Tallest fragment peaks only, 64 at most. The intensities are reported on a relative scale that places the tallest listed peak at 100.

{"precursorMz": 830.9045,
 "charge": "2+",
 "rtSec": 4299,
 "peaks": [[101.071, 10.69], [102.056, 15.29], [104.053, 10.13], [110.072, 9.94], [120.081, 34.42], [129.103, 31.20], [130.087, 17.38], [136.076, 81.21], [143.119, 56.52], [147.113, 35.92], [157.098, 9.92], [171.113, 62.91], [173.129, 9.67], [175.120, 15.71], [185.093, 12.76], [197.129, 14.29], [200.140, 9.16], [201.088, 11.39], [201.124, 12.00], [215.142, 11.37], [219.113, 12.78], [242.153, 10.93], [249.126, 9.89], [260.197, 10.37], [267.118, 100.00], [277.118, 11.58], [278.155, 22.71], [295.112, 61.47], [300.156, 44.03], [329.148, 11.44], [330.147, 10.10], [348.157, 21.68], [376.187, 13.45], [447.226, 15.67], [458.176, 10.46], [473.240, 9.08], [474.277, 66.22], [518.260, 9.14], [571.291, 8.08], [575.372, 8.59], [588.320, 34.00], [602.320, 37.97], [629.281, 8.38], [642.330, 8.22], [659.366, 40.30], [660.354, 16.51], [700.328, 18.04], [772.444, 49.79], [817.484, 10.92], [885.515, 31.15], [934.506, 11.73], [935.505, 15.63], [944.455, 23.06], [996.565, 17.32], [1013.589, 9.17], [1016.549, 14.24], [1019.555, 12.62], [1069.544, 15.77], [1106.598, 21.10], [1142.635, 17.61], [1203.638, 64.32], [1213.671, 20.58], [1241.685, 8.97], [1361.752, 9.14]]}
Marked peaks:
ion	m/z
E immonium	102.056
M immonium	104.053
y1-H2O	129.103
y1-NH3	130.087
Y immonium	136.076
y1	147.113
y2	260.197
a2	267.118
b2	295.112
internal-YPS-H2O	330.147
internal-YPS	348.157
b3	458.176
y11++	602.320
internal-PSSDLE	629.281
y7	817.484
y9	1019.555
y11	1203.638
Assignment: MYYPSSDLEAMIIK (highly likely, 90%)
Molecular formula: C75H117N15O23S2
Error: +3.4 ppm
Share of listed intensity explained: 37%
Backbone bonds with an ion: 6 of 13
Protein: Mitochondrial distribution and morphology protein 10 (MDM10, P18409)
Residues: 146-159
Taxon: Saccharomyces cerevisiae
Measured neutral mass: 1659.794 Da
Order not shown by the fragments: M1-Y2, P4-S5, S6-D7, L8-I12

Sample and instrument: The sample analysed here came from Saccharomyces cerevisiae. Sample conditions: material: mitochondria; genotype: wild type; method: Orbitrap Exploris 480, DDA positive mode. Proteins were cut into peptides with trypsin. The experiment used HCD for fragmentation.